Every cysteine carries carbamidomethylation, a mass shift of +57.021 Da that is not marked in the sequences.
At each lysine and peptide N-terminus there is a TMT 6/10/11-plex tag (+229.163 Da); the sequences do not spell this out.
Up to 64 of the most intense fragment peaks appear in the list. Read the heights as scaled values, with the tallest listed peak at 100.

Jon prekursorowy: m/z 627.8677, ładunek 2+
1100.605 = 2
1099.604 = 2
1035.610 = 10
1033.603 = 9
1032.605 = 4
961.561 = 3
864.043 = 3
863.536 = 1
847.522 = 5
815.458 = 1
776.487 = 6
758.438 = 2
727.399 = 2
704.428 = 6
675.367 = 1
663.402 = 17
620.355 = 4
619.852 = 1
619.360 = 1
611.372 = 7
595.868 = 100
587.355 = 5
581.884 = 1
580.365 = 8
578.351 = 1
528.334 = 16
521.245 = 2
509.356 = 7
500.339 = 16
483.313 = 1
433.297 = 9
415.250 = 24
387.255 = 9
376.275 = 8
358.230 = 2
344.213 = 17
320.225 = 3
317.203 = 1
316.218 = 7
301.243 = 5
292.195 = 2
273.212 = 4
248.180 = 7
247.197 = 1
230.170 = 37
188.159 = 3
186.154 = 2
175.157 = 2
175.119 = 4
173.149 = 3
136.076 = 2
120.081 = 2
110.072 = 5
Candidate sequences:
- NAIM[+15.9949]FGK, almost certain
Formula: C51[13C]8H97N11[15N]2O14S
Cleavages seen: 6 of 6
Source protein: FACT complex subunit (Supt16, G3X956)
Order not shown by the fragments: none
Interpreted peaks: 595.868 -> precursor-CH4SO++, 230.170 -> cleaved tag, 415.250 -> b2, 663.402 -> y4-CH4SO, 344.213 -> b1, 500.339 -> a3, 528.334 -> b3, 433.297 -> y2, 387.255 -> a2, 376.275 -> y1, 580.365 -> y3, 316.218 -> a1, 611.372 -> b4-CH4SO, 776.487 -> y5-CH4SO, 847.522 -> y6-CH4SO, 120.081 -> imm F, 758.438 -> b5-CH4SO, 727.399 -> y4, 619.360 -> precursor-NH3++, 815.458 -> b6-CH4SO, 675.367 -> b4

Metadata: Species: Mus musculus. Sample conditions: material: CD4+ T cell blasts; extract: streptavidin affinity purification; mixed: p110δ-AviTag vs control pull-down, unstimulated vs TCR-stimulated. The proteins underwent trypsin digestion. Acquisition: HCD on Q Exactive Plus.